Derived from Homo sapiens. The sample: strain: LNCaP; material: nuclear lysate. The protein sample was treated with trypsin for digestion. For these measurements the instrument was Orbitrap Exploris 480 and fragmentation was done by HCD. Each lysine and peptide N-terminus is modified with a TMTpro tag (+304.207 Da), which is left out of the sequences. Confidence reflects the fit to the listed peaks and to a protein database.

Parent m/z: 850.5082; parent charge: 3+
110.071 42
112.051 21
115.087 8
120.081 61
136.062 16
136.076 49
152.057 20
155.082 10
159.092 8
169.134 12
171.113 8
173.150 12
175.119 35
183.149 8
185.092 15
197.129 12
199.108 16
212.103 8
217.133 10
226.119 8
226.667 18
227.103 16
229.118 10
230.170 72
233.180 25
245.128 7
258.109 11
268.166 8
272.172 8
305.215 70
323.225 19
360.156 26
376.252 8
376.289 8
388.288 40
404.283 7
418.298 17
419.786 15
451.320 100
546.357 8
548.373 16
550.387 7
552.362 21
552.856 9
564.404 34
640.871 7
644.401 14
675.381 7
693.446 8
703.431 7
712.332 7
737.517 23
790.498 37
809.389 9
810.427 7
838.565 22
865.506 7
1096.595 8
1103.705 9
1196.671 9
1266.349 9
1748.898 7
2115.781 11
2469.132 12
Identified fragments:
| m/z | ion |
|---|---|
| 120.081 | F immonium |
| 305.215 | whole tag |
| 360.156 | PFD internal |
| 419.786 | b2++ |
| 451.320 | y1 |
| 552.362 | b5++ |
| 564.404 | y2 |
| 644.401 | b7++ |
| 675.381 | y9++ |
| 693.446 | y3 |
| 737.517 | b1 |
| 790.498 | y4 |
| 838.565 | b2 |
| 1103.705 | b5 |
Interpretation: KTPPAPSPFDLPELK
Confidence: 0.99
Modifications: only the fixed ones | Monoisotopic mass: 2548.5086 Da | Precursor mass error: -2.3 ppm | Bonds covered: 9 of 14 | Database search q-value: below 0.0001 | Protein: Chromosome-associated kinesin KIF4A (KIF4A, O95239) | Location: 1180-1194 | Protein's organism: Homo sapiens | Precursor neutral mass: 2548.503 Da